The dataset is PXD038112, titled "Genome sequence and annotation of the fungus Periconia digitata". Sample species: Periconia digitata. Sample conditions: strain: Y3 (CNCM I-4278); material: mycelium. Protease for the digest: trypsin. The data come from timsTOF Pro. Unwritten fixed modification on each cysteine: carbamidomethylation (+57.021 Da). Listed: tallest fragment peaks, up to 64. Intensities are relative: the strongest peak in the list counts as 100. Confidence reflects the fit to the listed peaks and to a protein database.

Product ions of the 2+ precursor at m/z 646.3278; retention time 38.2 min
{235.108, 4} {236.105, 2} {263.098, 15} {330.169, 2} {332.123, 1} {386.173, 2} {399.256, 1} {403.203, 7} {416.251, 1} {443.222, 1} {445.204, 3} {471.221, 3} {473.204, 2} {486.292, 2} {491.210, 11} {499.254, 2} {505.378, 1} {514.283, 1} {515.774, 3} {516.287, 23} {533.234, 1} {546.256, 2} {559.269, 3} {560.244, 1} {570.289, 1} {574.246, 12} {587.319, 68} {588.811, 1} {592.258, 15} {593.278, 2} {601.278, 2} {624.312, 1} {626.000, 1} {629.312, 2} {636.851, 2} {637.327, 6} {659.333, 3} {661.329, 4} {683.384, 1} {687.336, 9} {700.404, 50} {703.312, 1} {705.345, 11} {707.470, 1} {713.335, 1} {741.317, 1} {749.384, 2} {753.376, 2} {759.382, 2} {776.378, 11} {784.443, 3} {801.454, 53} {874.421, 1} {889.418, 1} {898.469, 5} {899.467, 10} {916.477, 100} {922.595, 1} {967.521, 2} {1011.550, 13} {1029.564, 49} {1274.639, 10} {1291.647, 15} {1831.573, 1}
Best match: N(deam)FLDTLALNNR
Probability: 0.99
Mods: deamidation on N1
Matched intensity: 83%
Bond coverage: 8 of 10
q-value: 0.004
Protein: ATP synthase subunit 5, mitochondrial (PDIGIT_LOCUS12720, A0A9W4XPI7)
Location: 124-134
Taxon: Periconia digitata
Observed mass: 1290.641 Da
Residues whose order the peaks leave open: N9-R11
Marked peaks:
{235.108, 4} [a2] {236.105, 2} [unknown] {263.098, 15} [b2] {330.169, 2} [unknown] {332.123, 1} [unknown] {386.173, 2} [y3-NH3] {399.256, 1} [TLAL internal] {403.203, 7} [y3] {416.251, 1} [unknown] {443.222, 1} [unknown] {445.204, 3} [unknown] {471.221, 3} [unknown] {473.204, 2} [b4-H2O] {486.292, 2} [unknown] {491.210, 11} [b4] {499.254, 2} [y4-NH3] {505.378, 1} [unknown] {514.283, 1} [unknown] {515.774, 3} [unknown] {516.287, 23} [y4] {533.234, 1} [unknown] {546.256, 2} [unknown] {559.269, 3} [unknown] {560.244, 1} [unknown] {570.289, 1} [y5-NH3] {574.246, 12} [b5-H2O] {587.319, 68} [y5] {588.811, 1} [y10++] {592.258, 15} [b5] {593.278, 2} [unknown] {601.278, 2} [unknown] {624.312, 1} [unknown] {626.000, 1} [unknown] {629.312, 2} [unknown] {636.851, 2} [unknown] {637.327, 6} [precursor-H2O++] {659.333, 3} [unknown] {661.329, 4} [unknown] {683.384, 1} [y6-NH3] {687.336, 9} [b6-H2O] {700.404, 50} [y6] {703.312, 1} [unknown] {705.345, 11} [b6] {707.470, 1} [unknown] {713.335, 1} [unknown] {741.317, 1} [unknown] {749.384, 2} [unknown] {753.376, 2} [unknown] {759.382, 2} [unknown] {776.378, 11} [b7] {784.443, 3} [unknown] {801.454, 53} [y7] {874.421, 1} [unknown] {889.418, 1} [unknown] {898.469, 5} [y8-H2O] {899.467, 10} [unknown] {916.477, 100} [y8] {922.595, 1} [unknown] {967.521, 2} [unknown] {1011.550, 13} [y9-H2O] {1029.564, 49} [y9] {1274.639, 10} [unknown] {1291.647, 15} [unknown] {1831.573, 1} [unknown]